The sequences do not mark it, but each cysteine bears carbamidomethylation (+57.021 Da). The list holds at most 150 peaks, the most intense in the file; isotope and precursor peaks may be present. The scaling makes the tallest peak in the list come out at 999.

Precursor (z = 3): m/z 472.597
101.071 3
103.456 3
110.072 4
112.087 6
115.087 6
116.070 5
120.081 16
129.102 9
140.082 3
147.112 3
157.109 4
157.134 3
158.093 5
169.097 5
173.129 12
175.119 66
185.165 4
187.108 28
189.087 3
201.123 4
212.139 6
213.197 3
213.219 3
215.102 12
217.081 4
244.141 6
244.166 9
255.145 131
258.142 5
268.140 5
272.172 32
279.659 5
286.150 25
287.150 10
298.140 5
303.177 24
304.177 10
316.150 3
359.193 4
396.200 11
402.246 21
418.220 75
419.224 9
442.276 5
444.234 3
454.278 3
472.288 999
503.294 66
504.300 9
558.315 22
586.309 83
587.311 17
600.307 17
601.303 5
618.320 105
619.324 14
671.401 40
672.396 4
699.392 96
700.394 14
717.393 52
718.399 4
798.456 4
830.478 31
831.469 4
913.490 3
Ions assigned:
* 175.119 = y1
* 303.177 = y2
* 402.246 = y3
* 503.294 = y4
* 618.320 = y5
* 717.393 = y6
* 830.478 = y7
* 418.220 = b3
* 258.142 = b4++
* 586.309 = b5
* 699.392 = b6
* 798.456 = b7
* 913.490 = b8
* 157.109 = y1-H2O
* 158.093 = y1-NH3
* 286.150 = y2-NH3
* 600.307 = y5-H2O
* 558.315 = a5
* 671.401 = a6
* 169.097 = internal PA
* 173.129 = internal TV-CO
* 187.108 = internal VD-CO
* 189.087 = internal DT-CO
* 201.123 = internal TV
* 215.102 = internal VD
* 217.081 = internal DT
* 298.140 = internal VDT-H2O
* 316.150 = internal VDT
* 101.071 = Imm-Q
* 112.087 = Imm-R-NH3
* 120.081 = Imm-F
* 287.150 = y2-NH3 isotope
* 304.177 = y2 isotope
* 419.224 = b3 isotope
* 504.300 = y4 isotope
* 587.311 = b5 isotope
* 619.324 = y5 isotope
* 700.394 = b6 isotope
* 718.399 = y6 isotope
Proposed sequence: FRNPALVDTVQR - confident, 99%
Theoretical neutral mass: 1414.7681 Da
Bonds covered: 9 of 11
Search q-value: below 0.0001
Precursor neutral mass: 1414.769 Da
Residues whose order the peaks leave open: F1-N3

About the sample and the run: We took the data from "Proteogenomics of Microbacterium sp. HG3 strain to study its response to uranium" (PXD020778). Origin (species): Microbacterium sp. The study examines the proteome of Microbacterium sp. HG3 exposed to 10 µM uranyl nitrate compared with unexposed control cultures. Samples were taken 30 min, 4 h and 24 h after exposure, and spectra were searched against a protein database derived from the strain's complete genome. The sample: strain: HG3. The proteins were cleaved with trypsin. The peptides were measured on Q Exactive HF.